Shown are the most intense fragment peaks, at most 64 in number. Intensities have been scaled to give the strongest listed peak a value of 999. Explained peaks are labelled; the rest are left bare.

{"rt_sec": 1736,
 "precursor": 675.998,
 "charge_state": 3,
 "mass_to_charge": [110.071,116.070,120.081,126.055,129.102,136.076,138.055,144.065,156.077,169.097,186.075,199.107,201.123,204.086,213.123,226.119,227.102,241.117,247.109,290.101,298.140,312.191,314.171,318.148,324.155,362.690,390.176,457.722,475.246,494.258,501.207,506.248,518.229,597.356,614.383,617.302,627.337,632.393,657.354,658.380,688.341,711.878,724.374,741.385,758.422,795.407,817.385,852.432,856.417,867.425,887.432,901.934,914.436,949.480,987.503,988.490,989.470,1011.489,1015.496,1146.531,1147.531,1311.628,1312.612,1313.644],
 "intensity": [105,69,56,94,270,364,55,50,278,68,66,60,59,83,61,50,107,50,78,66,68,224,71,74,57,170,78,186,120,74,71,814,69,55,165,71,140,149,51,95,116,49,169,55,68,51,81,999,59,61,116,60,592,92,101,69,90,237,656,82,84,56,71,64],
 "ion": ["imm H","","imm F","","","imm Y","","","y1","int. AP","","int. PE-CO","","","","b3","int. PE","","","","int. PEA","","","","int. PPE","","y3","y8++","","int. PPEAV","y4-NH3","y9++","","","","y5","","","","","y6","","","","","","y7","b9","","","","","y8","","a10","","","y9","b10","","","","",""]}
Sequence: GAPIRGNADYPPEAVQSFH
Reliability: secure, 99%
Molecular formula: C90H132N26O28 | Calculated monoisotopic mass: 2024.9704 Da | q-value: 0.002 | Source protein: Death-associated protein 1 (LOC103518836, A0A1S3DJB6) | Protein's organism: Diaphorina citri | Neutral mass: 2024.972 Da

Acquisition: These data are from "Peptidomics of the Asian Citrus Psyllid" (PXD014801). The biological material was derived from Diaphorina citri. The experiment did not involve protease digestion of the sample. Acquisition instrument: Orbitrap Fusion Lumos.